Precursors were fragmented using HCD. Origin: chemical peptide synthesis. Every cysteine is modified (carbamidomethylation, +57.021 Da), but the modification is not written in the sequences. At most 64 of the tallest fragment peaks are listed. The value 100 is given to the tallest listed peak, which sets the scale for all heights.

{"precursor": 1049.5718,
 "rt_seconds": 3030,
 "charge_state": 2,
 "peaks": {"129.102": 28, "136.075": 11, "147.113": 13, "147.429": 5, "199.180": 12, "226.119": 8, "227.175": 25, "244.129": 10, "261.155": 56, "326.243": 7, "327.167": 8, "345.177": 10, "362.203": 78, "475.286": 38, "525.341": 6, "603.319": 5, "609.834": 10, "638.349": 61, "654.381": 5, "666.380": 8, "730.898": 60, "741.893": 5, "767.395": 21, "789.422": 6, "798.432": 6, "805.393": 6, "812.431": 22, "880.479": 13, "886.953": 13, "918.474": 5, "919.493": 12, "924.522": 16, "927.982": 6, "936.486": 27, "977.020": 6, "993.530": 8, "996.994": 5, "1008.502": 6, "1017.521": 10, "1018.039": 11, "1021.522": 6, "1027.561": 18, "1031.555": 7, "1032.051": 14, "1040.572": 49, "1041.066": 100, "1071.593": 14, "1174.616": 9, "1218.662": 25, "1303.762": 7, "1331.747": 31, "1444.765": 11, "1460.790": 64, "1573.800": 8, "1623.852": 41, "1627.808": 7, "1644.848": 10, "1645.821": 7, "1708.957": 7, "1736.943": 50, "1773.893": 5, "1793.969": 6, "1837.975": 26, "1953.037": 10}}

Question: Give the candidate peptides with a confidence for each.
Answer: {"LLVQAENRFFLEYLTNK": "99%"}

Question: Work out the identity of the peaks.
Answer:
mz,ion
129.102,y1-18
136.075,Y immonium
147.113,y1
199.180,a2
227.175,b2
244.129,y2-17
261.155,y2
326.243,b3
345.177,y3-17
362.203,y3
475.286,y4
525.341,b5
609.834,b10^2
638.349,y5
654.381,b6
666.380,b11^2
730.898,b12^2
767.395,y6
812.431,b13^2
880.479,y7
886.953,y14^2
919.493,b15^2
924.522,b8
936.486,y15^2
1040.572,precursor-18^2
1041.066,precursor-17^2
1071.593,b9
1174.616,y9
1218.662,b10
1331.747,b11
1444.765,y11
1460.790,b12
1573.800,y12
1623.852,b13
1627.808,y13-17
1644.848,y13
1736.943,b14
1837.975,b15

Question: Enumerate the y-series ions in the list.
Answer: y1, y2, y3, y4, y5, y6, y7, y9, y11, y12, y13, y14 and y15.

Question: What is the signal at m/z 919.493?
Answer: The peak at m/z 919.493 comes from b15^2, that is, the first 15 residues (LLVQAENRFFLEYLT), charge 2+.